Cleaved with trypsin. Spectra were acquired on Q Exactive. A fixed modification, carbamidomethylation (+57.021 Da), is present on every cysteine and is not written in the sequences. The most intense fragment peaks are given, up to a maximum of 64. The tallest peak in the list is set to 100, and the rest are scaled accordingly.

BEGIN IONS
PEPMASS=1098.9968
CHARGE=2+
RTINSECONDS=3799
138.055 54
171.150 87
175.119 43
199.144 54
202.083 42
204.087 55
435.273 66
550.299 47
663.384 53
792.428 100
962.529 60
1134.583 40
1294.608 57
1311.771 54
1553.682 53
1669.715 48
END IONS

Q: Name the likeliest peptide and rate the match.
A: VVNSEDGSDCGDAVELDLFR (confident)

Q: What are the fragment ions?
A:
a2	171.150
y1	175.119
b2	199.144
NS internal	202.083
y3	435.273
y4	550.299
y5	663.384
y6	792.428
y8	962.529
y10	1134.583
y11	1294.608
y14	1553.682

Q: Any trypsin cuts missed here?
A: Missed cleavages: none.